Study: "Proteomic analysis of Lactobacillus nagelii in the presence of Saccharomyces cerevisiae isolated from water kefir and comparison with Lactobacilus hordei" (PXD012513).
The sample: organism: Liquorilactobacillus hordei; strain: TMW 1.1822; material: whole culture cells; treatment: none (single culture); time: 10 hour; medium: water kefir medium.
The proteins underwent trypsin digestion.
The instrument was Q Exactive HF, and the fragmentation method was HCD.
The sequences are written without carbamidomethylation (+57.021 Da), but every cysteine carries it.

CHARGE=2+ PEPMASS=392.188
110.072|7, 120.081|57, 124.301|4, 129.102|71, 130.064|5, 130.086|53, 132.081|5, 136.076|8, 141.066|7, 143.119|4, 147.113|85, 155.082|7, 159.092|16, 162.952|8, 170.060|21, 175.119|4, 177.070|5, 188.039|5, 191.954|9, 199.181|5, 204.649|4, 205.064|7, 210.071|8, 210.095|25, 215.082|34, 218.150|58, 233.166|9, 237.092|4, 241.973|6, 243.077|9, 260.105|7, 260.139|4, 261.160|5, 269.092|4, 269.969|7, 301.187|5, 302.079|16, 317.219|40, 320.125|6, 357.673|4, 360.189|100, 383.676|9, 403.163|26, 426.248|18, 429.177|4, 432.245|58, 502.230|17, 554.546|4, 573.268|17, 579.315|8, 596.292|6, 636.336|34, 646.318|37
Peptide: M(ox)GFDVAK
How sure: 99%
Chemical formula: C34H54N8O11S; Theoretical neutral mass: 782.3633 Da; Bonds covered: 6 of 6; Protein: Phosphate-specific transport system accessory protein PhoU (BSQ49_08555, A0A3Q8CMB7); Location: 19-25; Residues whose order the peaks leave open: none
Fragment ions: 120.081 imm. F | 129.102 y1-H2O | 130.086 y1-NH3 | 141.066 b2-CH4SO | 147.113 y1 | 177.070 a2 | 205.064 b2 | 218.150 y2 | 317.219 y3 | 320.125 internal-GFD | 360.189 precursor-CH4SO²⁺ | 383.676 precursor-NH3²⁺ | 403.163 b4-CH4SO | 432.245 y4 | 502.230 b5-CH4SO | 573.268 b6-CH4SO | 579.315 y5 | 636.336 y6